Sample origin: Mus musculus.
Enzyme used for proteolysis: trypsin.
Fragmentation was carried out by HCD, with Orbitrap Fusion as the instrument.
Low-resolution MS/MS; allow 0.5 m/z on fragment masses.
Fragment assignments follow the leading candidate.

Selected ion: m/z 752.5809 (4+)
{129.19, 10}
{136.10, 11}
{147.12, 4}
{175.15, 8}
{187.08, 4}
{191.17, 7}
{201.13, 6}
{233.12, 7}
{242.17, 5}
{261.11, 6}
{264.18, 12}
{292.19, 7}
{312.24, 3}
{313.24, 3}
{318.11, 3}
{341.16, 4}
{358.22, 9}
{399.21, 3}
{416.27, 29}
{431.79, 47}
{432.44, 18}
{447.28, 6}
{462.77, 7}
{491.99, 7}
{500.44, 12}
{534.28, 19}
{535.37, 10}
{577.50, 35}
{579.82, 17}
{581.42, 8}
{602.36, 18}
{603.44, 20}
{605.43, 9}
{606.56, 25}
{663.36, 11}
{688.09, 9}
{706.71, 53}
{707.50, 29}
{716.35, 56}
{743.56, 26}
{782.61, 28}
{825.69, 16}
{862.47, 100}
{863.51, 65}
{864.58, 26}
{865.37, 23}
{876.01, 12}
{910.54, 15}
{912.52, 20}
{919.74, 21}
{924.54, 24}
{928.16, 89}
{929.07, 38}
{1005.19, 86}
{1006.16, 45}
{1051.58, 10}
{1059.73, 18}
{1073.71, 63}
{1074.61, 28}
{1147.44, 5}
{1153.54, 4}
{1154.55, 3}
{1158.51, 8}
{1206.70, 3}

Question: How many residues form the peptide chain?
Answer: A total of 25 residues.

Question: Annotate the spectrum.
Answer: {"175.15": "y1 +R", "416.27": "y4 +PGS", "602.36": "y6 +GE", "862.47": "y8 +PY", "431.79": "y8++", "500.44": "y9++ +H", "1153.54": "y11 +PG", "577.50": "y11++", "825.69": "y21+++", "534.28": "b4", "663.36": "b5 +E", "491.99": "b7++ +YR", "606.56": "b9++ +ND", "688.09": "b10++ +Y", "928.16": "b14++", "1005.19": "b16++ +PG", "1073.71": "b17++ +H", "716.35": "b17+++", "399.21": "y4-NH3", "129.19": "a1", "292.19": "a2", "136.10": "imm. Y", "1154.55": "y11 isotope"}

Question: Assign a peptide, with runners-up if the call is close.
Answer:
- RYVDEYRNDYMGYEPGHPYGEPGSR | 0.98